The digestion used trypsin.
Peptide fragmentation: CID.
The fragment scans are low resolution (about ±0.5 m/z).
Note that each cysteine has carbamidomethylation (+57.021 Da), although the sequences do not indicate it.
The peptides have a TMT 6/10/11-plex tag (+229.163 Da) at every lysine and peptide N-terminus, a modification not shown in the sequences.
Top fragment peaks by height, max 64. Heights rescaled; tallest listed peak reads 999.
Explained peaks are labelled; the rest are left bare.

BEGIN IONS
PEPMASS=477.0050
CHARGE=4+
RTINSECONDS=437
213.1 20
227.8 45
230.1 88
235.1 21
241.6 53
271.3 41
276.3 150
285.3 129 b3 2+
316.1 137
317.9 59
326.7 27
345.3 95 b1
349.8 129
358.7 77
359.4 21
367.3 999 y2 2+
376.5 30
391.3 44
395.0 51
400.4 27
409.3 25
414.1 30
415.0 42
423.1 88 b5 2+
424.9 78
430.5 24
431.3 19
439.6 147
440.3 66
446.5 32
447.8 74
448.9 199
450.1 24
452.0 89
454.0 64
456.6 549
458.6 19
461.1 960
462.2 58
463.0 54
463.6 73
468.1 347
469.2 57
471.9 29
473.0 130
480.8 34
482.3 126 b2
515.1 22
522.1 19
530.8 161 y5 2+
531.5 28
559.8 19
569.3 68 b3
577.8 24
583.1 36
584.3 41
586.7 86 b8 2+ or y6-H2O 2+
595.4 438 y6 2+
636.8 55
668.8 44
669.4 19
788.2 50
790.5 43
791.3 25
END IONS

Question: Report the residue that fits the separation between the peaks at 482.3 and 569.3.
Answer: Delta = 87.0; match: serine (S) (residue mass 87.0).

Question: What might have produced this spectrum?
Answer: DHSM(+15.99)EDPDKK
Chance of being right: 99%

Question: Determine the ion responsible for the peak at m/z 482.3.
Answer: The ion observed at m/z 482.3 is b2. It represents the first 2 residues (DH), charge 1+.

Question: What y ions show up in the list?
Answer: y2, y5 and y6.

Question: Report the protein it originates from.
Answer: (E3-independent) E2 ubiquitin-conjugating enzyme (UBE2O, Q9C0C9, Homo sapiens), residues 409 to 418; the same sequence is also encoded elsewhere (other genes: 1).

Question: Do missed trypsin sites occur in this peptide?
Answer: Yes; the enzyme missed 1, after K9.